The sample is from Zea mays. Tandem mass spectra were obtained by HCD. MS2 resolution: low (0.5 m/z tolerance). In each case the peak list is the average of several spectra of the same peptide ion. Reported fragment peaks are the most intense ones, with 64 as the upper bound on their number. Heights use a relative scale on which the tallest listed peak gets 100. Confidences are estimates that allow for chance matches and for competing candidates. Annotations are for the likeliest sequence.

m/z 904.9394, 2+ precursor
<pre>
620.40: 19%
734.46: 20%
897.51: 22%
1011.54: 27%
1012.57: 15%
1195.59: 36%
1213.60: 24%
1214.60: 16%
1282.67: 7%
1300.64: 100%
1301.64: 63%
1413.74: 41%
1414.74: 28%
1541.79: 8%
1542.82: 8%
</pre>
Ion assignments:
y6	620.40
y7 +N	734.46
y8 +Y	897.51
y9 +N	1011.54
y10 +W[+15.9949]	1213.60
y11 +S	1300.64
y12 +L	1413.74
y13 +Q	1541.79
y11-H2O	1282.67
y9 M+1	1012.57
y10 M+1	1214.60
y11 M+1	1301.64
y12 M+1	1414.74
y13 M+1	1542.82
Candidates, best first:
1. GPLQLSW[+15.9949]NYNYGPAGR: 0.50
2. GPLQISW[+15.9949]NYNYGPAGR: 0.50